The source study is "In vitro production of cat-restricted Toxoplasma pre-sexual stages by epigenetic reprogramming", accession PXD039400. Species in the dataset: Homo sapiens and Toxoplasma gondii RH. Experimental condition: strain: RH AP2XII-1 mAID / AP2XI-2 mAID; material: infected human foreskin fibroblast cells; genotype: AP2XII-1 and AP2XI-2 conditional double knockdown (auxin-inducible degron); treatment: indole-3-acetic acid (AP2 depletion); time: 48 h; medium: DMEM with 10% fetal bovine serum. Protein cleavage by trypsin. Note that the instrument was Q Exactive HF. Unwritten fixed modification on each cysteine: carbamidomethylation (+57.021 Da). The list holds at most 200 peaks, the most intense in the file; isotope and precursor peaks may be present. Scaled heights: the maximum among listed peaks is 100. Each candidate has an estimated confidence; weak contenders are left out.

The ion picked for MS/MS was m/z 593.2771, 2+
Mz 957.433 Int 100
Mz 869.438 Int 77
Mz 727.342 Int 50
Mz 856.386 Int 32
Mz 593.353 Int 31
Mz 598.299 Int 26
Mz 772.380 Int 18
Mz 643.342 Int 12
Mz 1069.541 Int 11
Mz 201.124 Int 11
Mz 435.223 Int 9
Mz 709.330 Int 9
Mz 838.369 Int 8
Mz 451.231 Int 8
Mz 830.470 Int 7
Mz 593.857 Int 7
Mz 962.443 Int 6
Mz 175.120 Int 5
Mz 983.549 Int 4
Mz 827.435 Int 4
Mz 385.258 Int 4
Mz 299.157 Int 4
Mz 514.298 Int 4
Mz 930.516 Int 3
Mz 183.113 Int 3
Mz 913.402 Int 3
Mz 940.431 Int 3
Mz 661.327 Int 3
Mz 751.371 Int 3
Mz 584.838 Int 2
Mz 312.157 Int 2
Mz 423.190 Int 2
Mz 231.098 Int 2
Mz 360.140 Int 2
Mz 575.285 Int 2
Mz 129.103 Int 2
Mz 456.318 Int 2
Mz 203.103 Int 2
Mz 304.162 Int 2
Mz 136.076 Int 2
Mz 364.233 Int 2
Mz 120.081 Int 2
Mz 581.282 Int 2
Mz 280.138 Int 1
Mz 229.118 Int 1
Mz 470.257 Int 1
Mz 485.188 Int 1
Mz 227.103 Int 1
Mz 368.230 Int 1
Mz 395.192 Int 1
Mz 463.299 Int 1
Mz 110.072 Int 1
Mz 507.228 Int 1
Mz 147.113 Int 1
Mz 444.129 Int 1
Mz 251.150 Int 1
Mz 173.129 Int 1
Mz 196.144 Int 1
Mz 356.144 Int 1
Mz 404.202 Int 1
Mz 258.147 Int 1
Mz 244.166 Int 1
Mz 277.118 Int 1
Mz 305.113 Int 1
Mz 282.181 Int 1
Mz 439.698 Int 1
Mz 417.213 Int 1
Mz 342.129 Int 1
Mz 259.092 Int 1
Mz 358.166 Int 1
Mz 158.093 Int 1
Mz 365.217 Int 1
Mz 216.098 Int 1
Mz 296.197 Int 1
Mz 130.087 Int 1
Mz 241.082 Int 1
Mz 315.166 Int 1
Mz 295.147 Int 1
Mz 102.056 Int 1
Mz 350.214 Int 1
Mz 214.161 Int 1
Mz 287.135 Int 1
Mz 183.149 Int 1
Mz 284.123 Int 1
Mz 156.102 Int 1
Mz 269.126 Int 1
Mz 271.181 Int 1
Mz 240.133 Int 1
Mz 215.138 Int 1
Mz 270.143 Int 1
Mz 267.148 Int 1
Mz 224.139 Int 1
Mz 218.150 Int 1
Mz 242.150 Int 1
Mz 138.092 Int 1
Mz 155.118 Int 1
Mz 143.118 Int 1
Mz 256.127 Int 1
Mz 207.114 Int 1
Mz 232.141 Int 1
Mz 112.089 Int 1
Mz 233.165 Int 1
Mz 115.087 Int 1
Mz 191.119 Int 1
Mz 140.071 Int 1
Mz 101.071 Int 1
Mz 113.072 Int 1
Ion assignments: 175.120 -> y1, 304.162 -> y2, 451.231 -> y3, 598.299 -> y4, 727.342 -> y5, 856.386 -> y6, 957.433 -> y7, 229.118 -> b2, 158.093 -> y1-NH3, 287.135 -> y2-NH3, 709.330 -> y5-H2O, 838.369 -> y6-H2O, 312.157 -> b3-H2O, 102.056 -> a1, 201.124 -> a2, 203.103 -> internal TE-CO, 231.098 -> internal TE, 241.082 -> internal EE-H2O, 259.092 -> internal EE, 267.148 -> internal FF-CO, 277.118 -> internal EF, 295.147 -> internal FF, 342.129 -> internal TEE-H2O, 360.140 -> internal TEE, 112.089 -> R-NH3 immonium, 120.081 -> F immonium
Best hit: EVTEEFFER, 99%
Chemical formula: C53H76N12O19
Theoretical neutral mass: 1184.5350 Da
Backbone bonds with an ion: 7 of 8
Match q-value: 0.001
Protein's organism: Toxoplasma gondii
Order not shown by the fragments: E1-V2
Likely also present: ISIPEEEPLR [z=2] - 385.258 -> y3, 514.298 -> y4, 643.342 -> y5, 772.380 -> y6, 869.438 -> y7